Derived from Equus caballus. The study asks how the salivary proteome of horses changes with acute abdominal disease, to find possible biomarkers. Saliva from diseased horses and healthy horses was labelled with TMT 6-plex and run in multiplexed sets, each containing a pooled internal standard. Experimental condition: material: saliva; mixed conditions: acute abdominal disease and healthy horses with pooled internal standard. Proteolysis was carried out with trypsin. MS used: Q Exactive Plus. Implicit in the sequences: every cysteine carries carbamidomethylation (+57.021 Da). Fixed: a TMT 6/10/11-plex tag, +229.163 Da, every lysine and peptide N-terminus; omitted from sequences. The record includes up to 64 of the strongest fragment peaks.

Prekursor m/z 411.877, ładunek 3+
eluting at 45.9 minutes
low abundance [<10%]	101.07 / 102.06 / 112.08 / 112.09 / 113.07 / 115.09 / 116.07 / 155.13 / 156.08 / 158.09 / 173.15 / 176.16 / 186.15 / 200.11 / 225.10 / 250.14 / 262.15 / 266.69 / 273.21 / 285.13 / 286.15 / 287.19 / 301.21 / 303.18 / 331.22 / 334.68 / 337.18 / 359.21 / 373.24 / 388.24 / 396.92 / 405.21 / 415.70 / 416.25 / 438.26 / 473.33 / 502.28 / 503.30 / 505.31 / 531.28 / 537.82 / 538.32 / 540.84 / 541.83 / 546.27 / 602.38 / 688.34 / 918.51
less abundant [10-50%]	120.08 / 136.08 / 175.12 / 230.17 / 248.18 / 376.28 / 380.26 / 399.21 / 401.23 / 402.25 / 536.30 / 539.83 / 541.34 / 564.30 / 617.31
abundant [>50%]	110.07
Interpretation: ASNDAFHSR
Est. probability: 0.99
Alternative assignments: none in contention
Mods: only the fixed ones; Molecular formula: C49[13C]4H81N16[15N]O17; Intensity explained: 46%; Cleavages seen: 8 of 8; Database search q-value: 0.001; Organism: Equus caballus; Neutral mass: 1232.609 Da
Peak assignments:
110.07 → imm(H)
112.09 → imm(R-NH3)
120.08 → imm(F)
158.09 → y1-NH3
175.12 → y1
200.11 → y3(2+)
230.17 → tag ion
262.15 → y2
273.21 → a1
301.21 → b1
388.24 → b2
399.21 → y3
502.28 → b3
546.27 → y4
617.31 → b4